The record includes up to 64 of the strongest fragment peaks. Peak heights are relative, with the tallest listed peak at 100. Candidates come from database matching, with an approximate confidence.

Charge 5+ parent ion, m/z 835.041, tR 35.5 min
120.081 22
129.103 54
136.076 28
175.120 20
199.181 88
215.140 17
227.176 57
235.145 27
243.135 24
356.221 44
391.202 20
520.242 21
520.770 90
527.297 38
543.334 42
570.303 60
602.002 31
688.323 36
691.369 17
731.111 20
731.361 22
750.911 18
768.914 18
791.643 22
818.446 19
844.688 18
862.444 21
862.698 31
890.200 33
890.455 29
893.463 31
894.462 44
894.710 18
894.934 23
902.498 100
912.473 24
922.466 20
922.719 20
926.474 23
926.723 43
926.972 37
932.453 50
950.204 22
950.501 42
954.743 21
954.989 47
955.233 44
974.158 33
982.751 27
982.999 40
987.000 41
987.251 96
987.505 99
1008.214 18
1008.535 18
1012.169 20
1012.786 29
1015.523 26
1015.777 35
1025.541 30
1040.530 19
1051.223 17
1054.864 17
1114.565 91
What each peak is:
y(1) 175.120
y(9)++ 527.297
y(15)++ 893.463
y(25)+++ 974.158
y(26)+++ 1012.169
y(27)+++ 1054.864
b(2) 227.176
b(3) 356.221
y(12)-NH3++ 731.361
a(2) 199.181
immonium F 120.081
immonium Y 136.076
Best hit: ILELEQAVIKNPQDADAWTHLGHLYFDTHQAKEAIR - 0.60; else anything else - 0.40

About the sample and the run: The study's record names Nitratidesulfovibrio vulgaris str. Hildenborough and Methanococcus maripaludis S2. Sample details: material: whole cells; medium: CCMA medium, anaerobic, 37 °C; time: stationary phase. Digestion of the proteins employed trypsin. The instrument in this experiment was Orbitrap Exploris 480; ions were fragmented by HCD.